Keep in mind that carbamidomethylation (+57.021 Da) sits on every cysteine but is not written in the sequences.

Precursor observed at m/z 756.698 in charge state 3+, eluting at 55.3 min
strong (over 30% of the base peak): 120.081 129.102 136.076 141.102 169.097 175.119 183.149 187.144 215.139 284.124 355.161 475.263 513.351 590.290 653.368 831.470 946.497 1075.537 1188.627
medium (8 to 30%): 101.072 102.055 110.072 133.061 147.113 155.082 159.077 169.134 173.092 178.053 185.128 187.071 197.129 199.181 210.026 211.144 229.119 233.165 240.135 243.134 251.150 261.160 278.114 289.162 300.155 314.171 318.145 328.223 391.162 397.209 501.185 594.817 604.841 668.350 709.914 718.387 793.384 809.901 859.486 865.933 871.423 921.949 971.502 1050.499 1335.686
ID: APADATYNEFIEDLKDSVNR
Posterior probability: 99%
Chemical formula: C98H150N26O36
Matched intensity: 62%
Cleavages seen: 15 of 19
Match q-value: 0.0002
Precursor neutral mass: 2267.072 Da
Order taken from the database: A1-P2, Y7-E9, S17-V18
Annotation: 102.055 -> E immonium | 120.081 -> F immonium | 136.076 -> Y immonium | 141.102 -> a2 | 155.082 -> int. AT-H2O | 159.077 -> int. AD-CO | 169.097 -> b2 | 173.092 -> int. AT | 175.119 -> y1 | 187.071 -> int. AD | 215.139 -> int. IE-CO | 229.119 -> int. DL | 233.165 -> int. FI-CO | 240.135 -> b3 | 243.134 -> int. IE | 261.160 -> int. FI | 278.114 -> int. YN | 284.124 -> int. PAD | 289.162 -> y2 | 355.161 -> b4 | 391.162 -> int. NEF | 475.263 -> y4 | 590.290 -> y5 | 594.817 -> y10++ | 668.350 -> y11++ | 718.387 -> y6 | 831.470 -> y7 | 871.423 -> y14++ | 921.949 -> y15++ | 946.497 -> y8 | 1050.499 -> y18++ | 1075.537 -> y9 | 1188.627 -> y10 | 1335.686 -> y11

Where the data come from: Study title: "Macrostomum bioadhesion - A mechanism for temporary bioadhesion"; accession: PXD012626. The sample material stems from Macrostomum lignano. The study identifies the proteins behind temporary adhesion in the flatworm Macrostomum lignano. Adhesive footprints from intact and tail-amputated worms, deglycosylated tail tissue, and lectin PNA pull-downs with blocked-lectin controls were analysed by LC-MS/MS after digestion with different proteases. The proteins had been digested by trypsin. Precursors were fragmented using HCD; instrument: Q Exactive.